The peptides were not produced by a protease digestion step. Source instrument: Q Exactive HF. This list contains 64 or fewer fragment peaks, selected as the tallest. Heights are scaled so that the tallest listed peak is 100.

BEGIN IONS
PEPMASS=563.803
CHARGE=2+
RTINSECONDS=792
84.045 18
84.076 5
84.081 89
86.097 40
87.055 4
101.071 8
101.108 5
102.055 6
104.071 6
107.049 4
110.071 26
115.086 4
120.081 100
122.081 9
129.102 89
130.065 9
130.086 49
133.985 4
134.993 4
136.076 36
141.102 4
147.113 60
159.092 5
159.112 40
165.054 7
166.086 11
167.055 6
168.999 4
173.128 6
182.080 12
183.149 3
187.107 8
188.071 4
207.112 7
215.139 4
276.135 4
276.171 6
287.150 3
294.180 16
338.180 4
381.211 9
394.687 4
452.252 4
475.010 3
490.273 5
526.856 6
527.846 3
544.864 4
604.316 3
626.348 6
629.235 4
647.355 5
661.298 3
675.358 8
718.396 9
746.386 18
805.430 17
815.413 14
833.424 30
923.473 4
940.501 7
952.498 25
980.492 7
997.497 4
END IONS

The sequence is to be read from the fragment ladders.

The precursor m/z of 563.803 at charge 2+ translates to a neutral mass of 1125.591 Da.

y ladder, read from the C-terminal end, beginning with water plus a proton (19.018):
y1 147.113: +128.095 = K
y2 294.180: +147.067 = F
y3 381.211: +87.031 = S
y4 452.252: +71.041 = A
y? 940.501: +488.249 = an unread stretch
Spacing between the final y ion and MH+: 186.10 = a mass that would fit W, or S + V

Reading from the N-terminal end, the b series starts at a proton (1.007):
b2 187.107: +186.100 = a mass that would fit S + V
b4 490.273: +303.166 = a mass that would fit F + R
b5 604.316: +114.043 = N
b6 675.358: +71.042 = A
b7 746.386: +71.028 = A
b8 833.424: +87.038 = S
b9 980.492: +147.068 = F
From the last b ion up to MH+ less water: 128.10 = K

Putting the steps together: [186.100 Da][303.166 Da]NAASFK. This is not a full sequence.

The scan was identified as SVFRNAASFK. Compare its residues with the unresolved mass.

- SV: calculated 186.100, observed 186.100
- FR: calculated 303.170, observed 303.166
Whole peptide: calculated 1125.593 Da, measured 1125.591.

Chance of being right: 0.99
Matched peaks: 84.081 -> imm K-NH3; 87.055 -> imm N; 101.108 -> imm K; 120.081 -> imm F; 129.102 -> y1-H2O; 130.086 -> y1-NH3; 147.113 -> y1; 159.112 -> a2; 187.107 -> b2; 276.171 -> y2-H2O; 294.180 -> y2; 338.180 -> b6++; 381.211 -> y3; 452.252 -> y4; 490.273 -> b4; 604.316 -> b5; 675.358 -> b6; 718.396 -> a7; 746.386 -> b7; 805.430 -> a8; 815.413 -> b8-H2O; 833.424 -> b8; 923.473 -> y8-NH3; 940.501 -> y8; 952.498 -> a9; 980.492 -> b9